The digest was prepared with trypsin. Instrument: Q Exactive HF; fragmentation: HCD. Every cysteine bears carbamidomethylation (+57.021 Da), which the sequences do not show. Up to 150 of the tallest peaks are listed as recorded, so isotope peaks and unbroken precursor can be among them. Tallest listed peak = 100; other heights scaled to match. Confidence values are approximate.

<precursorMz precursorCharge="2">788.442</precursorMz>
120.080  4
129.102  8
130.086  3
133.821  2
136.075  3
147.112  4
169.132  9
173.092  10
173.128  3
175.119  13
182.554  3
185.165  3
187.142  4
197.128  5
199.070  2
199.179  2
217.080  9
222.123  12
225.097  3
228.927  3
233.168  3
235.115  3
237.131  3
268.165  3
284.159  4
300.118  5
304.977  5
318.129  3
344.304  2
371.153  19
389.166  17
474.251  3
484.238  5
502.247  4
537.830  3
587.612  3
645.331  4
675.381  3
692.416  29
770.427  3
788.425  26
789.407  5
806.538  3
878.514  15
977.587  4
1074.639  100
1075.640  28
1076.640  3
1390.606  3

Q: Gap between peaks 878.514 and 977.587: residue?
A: The distance between the peaks is 99.073, which fits the residue mass of valine (V), 99.068.

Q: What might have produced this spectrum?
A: ATDTLPVSVPHVIAR
Match probability: 99%
Could also be: none

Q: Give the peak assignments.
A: 169.132 -> int(PV-CO) | 173.092 -> b2 | 175.119 -> y1 | 197.128 -> int(PV) | 199.070 -> int(TD-H2O) | 217.080 -> int(TD) | 284.159 -> int(PVS) | 300.118 -> int(TDT-H2O) | 318.129 -> int(TDT) | 371.153 -> b4-H2O | 389.166 -> b4 | 474.251 -> a5 | 484.238 -> b5-H2O | 502.247 -> b5 | 692.416 -> y6 | 878.514 -> y8 | 977.587 -> y9 | 1074.639 -> y10 | 1075.640 -> y10 M+1 | 1076.640 -> y10 M+2

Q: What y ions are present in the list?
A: y1, y6, y8, y9 and y10.

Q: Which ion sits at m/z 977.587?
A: mz=977.587; ion=y9; description=the last 9 residues (VSVPHVIAR), charge 1+

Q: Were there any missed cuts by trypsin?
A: Missed cleavages: none.

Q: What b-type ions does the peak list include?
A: b2, b4 and b5.